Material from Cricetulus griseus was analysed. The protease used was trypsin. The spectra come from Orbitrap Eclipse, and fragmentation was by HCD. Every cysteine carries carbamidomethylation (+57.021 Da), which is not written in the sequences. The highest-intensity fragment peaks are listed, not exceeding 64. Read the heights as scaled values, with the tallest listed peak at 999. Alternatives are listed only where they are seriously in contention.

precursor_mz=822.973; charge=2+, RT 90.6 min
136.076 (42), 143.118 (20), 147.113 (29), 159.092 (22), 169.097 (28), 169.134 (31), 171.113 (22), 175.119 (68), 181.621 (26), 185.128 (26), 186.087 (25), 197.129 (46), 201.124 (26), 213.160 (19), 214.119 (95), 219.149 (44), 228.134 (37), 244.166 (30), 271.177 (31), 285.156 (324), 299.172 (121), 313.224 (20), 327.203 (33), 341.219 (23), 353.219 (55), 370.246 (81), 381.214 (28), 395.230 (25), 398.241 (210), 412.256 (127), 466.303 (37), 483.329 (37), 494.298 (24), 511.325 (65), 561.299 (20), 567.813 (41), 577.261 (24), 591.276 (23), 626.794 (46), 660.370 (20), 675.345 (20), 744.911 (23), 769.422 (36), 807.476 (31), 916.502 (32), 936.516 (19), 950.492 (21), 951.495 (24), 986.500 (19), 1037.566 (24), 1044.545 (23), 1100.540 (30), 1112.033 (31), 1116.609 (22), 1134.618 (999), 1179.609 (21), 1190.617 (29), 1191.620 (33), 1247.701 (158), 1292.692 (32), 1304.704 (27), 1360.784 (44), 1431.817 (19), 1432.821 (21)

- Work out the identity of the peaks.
  175.119 [y1 +R], 807.476 [y7], 936.516 [y8 +E], 1037.566 [y9 +T], 1134.618 [y10 +P], 567.813 [y10^2], 1247.701 [y11 +L], 1360.784 [y12 +L], 1431.817 [y13 +A], 214.119 [b2 +VN], 285.156 [b3 +A], 398.241 [b4 +L], 511.325 [b5 +L], 1116.609 [y10-H2O], 381.214 [b4-NH3], 494.298 [b5-NH3], 370.246 [a4], 483.329 [a5], 185.128 [int AL], 186.087 [int NA], 299.172 [int NAL], 412.256 [int NALL], 1432.821 [y13 iso1]

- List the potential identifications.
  {"VNALLPTETFVSVVR": "almost certain, 99%"}

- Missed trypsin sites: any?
  No.

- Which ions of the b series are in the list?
  b2, b3, b4 and b5.

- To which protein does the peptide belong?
  HEAT repeat-containing protein 1 (Heatr1, A0A8C2MP98), residues 1590 to 1604 (not unique: other genes encoding it, 1).

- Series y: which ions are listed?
  y1, y7, y8, y9, y10, y11, y12 and y13.